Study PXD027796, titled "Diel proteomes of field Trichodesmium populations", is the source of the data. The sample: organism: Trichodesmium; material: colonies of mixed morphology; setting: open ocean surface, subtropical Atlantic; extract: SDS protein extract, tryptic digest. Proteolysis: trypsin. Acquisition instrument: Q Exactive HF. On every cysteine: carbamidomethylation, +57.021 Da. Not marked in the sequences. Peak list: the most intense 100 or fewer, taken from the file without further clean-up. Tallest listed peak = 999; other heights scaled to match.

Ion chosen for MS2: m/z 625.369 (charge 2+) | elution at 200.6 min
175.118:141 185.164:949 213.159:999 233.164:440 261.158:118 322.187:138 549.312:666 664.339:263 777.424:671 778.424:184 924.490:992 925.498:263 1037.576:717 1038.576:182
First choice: VLLFIDNIFR (high)
Mods: none | Molecular formula: C61H96N14O14 | Calculated mass: 1248.7230 Da | Matched intensity: 100% | Bonds covered: 7 of 9 | Precursor neutral mass: 1248.723 Da | Cleavage: one end was not made by the enzyme | Order not fixed by the main ion series: V1-L2, N7-I8
Fragment matches:
| m/z | ion |
|---|---|
| 175.12 | y1 +R |
| 322.19 | y2 +F |
| 549.31 | y4 +NI |
| 664.34 | y5 +D |
| 777.42 | y6 +I |
| 924.49 | y7 +F |
| 1037.58 | y8 +L |
| 213.16 | b2 +VL |
| 185.16 | a2 |
| 233.16 | internal-LF-CO |
| 261.16 | internal-LF |
| 778.42 | y6 M+1 |
| 925.50 | y7 M+1 |
| 1038.58 | y8 M+1 |